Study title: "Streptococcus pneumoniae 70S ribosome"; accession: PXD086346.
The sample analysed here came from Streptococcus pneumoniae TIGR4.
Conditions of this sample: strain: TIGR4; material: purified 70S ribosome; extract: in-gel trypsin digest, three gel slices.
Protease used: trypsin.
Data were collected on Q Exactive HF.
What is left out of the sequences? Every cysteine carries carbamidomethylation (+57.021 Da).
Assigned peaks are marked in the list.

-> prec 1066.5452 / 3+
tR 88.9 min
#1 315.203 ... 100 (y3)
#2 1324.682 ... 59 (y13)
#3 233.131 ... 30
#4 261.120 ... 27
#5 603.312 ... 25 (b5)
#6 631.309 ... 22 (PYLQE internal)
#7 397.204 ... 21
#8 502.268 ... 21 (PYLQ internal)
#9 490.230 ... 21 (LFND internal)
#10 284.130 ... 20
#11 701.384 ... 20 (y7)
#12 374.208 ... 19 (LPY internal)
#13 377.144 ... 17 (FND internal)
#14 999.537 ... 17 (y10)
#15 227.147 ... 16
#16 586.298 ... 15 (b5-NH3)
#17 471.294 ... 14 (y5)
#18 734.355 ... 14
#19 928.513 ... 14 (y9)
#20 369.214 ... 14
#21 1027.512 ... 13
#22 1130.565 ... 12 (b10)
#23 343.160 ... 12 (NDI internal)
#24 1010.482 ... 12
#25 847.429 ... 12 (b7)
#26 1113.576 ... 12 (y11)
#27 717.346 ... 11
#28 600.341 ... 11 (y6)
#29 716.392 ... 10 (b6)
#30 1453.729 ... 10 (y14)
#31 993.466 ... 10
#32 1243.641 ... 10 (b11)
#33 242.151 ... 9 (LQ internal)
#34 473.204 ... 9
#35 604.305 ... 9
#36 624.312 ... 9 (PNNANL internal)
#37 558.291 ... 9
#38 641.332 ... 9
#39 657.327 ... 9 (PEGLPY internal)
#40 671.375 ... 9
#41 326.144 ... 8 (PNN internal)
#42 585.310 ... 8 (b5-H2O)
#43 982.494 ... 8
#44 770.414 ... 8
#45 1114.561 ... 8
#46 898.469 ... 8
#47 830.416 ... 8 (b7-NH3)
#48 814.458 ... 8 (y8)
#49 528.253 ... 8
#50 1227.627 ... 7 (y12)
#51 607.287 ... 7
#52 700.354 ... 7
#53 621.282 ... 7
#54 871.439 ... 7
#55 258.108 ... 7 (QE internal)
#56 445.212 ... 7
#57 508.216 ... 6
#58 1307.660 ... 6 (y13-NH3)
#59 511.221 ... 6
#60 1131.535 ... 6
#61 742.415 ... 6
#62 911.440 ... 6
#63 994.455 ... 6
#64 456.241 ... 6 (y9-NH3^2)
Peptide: ILFNDIMPEGLPYLQEPNNANLTEGVPAK [0.99]
Formula: C144H225N35O45S; Share of listed intensity explained: 61%; Bonds covered: 16 of 28; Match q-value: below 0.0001; Protein: DNA-directed RNA polymerase subunit beta' (rpoC, Q97NQ8); Protein positions: 565-593; Organism: Streptococcus pneumoniae; Precursor neutral mass: 3196.614 Da; Order not fixed by the main ion series: I1-D5, P8-G10, P12-Q15, G25-V26, P27-K29